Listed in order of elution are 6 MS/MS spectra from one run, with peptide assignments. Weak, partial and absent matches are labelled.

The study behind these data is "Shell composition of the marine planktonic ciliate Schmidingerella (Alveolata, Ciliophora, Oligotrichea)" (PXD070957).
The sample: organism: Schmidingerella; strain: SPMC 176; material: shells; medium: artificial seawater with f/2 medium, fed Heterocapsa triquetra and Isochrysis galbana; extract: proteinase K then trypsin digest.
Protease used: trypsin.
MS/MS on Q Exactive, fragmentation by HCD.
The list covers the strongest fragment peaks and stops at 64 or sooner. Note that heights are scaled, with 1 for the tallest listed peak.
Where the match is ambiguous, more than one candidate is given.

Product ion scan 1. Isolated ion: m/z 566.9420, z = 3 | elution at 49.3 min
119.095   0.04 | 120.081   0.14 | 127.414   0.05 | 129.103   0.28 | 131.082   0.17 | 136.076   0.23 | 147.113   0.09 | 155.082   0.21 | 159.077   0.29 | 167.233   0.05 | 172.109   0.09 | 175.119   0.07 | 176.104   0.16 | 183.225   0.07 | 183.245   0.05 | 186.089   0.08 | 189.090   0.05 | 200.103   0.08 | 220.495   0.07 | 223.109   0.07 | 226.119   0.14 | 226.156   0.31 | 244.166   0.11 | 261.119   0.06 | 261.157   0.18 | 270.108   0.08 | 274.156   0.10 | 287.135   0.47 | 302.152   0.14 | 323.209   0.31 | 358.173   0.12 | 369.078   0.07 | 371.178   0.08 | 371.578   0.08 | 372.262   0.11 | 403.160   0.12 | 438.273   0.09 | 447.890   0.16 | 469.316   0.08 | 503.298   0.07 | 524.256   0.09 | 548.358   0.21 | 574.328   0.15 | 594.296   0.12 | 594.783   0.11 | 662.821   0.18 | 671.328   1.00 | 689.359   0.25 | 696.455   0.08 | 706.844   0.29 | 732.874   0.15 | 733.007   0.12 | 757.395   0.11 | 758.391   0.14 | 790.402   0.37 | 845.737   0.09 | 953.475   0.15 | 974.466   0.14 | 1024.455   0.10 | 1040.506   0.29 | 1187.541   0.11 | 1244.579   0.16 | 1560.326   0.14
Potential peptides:
  TGQAPGFSYTDANKNK	almost certain
Modifications: none
Fragment ions: 120.08 [F immonium], 129.10 [y1-18], 131.08 [y2^2], 136.08 [Y immonium], 147.11 [y1], 155.08 [int(PG)], 159.08 [b2], 172.11 [int(QA-28)], 186.09 [int(GQ)], 200.10 [int(QA)], 226.12 [int(APG)], 261.16 [y2], 270.11 [b3-17], 287.14 [b3], 302.15 [int(PGF)], 358.17 [b4], 503.30 [y4], 574.33 [y5], 594.30 [y10^2], 662.82 [y12-17^2], 671.33 [y12^2], 689.36 [y6], 706.84 [y13^2], 790.40 [y7], 953.48 [y8], 1040.51 [y9], 1244.58 [y11]

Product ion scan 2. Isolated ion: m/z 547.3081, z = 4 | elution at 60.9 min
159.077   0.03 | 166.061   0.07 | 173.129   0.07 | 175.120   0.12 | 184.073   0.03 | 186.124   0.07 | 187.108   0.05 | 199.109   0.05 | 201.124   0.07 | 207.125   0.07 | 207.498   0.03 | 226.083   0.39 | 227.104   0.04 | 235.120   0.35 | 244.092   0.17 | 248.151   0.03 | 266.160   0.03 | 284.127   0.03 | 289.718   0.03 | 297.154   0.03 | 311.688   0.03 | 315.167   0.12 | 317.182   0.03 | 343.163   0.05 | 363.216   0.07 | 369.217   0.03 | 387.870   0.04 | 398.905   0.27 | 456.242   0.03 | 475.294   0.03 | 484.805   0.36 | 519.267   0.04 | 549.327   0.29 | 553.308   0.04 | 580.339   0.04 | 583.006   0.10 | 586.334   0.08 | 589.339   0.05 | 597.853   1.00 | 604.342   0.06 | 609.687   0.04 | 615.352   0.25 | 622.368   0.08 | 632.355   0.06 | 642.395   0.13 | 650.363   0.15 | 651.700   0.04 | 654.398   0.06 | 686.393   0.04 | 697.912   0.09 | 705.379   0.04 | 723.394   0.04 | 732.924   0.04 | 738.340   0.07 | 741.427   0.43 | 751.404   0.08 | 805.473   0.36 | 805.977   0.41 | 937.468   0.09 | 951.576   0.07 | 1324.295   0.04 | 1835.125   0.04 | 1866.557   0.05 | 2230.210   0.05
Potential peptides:
  [Acetyl]-SNVPHKSSLPEGIRPGTVLR	almost certain
Modifications: acetylation on the N-terminus
Fragment ions: 159.08 [int(GT)], 173.13 [int(SL-28)], 175.12 [y1], 199.11 [int(PE-28)], 201.12 [int(SL)], 207.13 [int(PH-28)], 226.08 [b2-18], 227.10 [int(PE)], 235.12 [int(PH)], 244.09 [b2], 266.16 [int(HK)], 284.13 [int(PEG)], 315.17 [a3], 343.16 [b3], 363.22 [int(PHK)], 398.91 [y11^3], 484.81 [y9^2], 549.33 [y10^2], 553.31 [int(PEGIR)], 583.01 [y16^3], 589.34 [y11-17^2], 597.85 [y11^2], 615.35 [y17^3], 642.40 [y6], 650.36 [int(PHKSSL)], 654.40 [y12^2], 686.39 [y19^3], 697.91 [y13^2], 741.43 [y14^2], 805.47 [y15^2], 805.98 [y15^2 13C], 951.58 [y9-17]

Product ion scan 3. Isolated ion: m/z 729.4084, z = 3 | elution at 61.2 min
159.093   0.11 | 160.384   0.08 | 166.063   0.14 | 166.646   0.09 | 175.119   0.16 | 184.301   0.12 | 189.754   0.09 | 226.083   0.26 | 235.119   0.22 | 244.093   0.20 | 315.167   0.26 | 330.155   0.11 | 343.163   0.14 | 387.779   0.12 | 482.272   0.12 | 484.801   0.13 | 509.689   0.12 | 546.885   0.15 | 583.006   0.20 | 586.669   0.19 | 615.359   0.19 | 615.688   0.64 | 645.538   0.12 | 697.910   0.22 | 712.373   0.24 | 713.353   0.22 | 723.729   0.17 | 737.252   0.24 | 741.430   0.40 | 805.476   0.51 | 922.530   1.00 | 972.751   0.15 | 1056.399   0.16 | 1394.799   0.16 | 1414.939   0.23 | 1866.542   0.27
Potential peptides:
  [Acetyl]-SNVPHKSSLPEGIRPGTVLR	highly likely
Modifications: acetylation on the N-terminus
Fragment ions: 175.12 [y1], 226.08 [b2-18], 235.12 [int(PH)], 244.09 [b2], 315.17 [a3], 343.16 [b3], 484.80 [y9^2], 615.36 [y17^3], 697.91 [y13^2], 723.73 [p-17^3], 741.43 [y14^2], 805.48 [y15^2], 922.53 [y17^2]

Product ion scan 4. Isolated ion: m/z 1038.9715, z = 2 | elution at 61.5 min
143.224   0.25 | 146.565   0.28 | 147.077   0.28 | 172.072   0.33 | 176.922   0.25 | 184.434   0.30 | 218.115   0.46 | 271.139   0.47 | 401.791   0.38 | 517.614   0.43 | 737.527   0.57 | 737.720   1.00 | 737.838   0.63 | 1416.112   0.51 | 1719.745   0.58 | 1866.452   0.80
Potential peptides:
  GNVAGDSKNDPPMEAAGFTAQ	about even
Fragment ions: 147.08 [y1], 172.07 [b2], 218.12 [y2], 271.14 [b3]

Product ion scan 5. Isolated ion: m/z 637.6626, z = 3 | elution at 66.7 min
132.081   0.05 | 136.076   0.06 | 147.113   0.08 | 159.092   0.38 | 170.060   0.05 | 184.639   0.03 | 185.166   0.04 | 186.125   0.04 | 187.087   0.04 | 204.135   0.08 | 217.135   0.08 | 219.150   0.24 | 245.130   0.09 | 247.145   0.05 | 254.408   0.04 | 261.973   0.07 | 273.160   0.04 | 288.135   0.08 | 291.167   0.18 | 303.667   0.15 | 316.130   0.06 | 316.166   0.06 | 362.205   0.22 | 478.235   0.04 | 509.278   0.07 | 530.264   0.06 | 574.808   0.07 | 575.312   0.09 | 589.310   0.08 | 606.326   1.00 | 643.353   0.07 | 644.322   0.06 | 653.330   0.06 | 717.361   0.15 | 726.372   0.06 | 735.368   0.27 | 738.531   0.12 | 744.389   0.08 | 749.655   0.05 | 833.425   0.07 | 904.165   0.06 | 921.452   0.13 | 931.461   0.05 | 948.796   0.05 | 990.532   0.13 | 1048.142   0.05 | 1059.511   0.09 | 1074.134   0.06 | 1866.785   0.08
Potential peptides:
  VFKKAADETWEPFASGK	almost certain
Modifications: none
Fragment ions: 147.11 [y1], 159.09 [W immonium], 186.13 [y2-18], 204.14 [y2], 217.14 [int(PF-28)], 219.15 [a2], 245.13 [int(PF)], 247.15 [b2], 273.16 [y3-18], 288.14 [int(TW)], 291.17 [y3], 303.67 [y6^2], 316.13 [int(WE)], 316.17 [int(PFA)], 362.21 [y4], 509.28 [y5], 606.33 [y6], 644.32 [b11-18^2], 653.33 [b11^2], 717.36 [y7-18], 735.37 [y7], 921.45 [y8], 990.53 [b9]

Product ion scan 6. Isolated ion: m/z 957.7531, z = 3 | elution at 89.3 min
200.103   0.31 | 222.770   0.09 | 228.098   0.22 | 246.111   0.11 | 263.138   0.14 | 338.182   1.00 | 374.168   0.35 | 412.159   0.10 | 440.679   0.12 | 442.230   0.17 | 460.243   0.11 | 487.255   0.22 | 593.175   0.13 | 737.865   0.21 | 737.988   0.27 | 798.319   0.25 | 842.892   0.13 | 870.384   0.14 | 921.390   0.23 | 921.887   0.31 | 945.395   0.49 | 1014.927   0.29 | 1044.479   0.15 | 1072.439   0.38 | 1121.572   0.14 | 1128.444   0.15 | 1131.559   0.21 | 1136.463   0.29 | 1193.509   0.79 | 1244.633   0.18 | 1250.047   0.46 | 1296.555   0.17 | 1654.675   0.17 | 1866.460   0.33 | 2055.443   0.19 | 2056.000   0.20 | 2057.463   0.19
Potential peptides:
  SSAQLLEDWGMEDIDHVFSEEDYR	highly likely
Modifications: none
Fragment ions: 228.10 [b3-18], 246.11 [b3], 338.18 [y2], 374.17 [b4], 487.26 [b5], 798.32 [y6], 921.39 [y15^2], 921.89 [y15^2 13C], 945.40 [y7], 1044.48 [y8], 1136.46 [y18^2], 1296.56 [y10]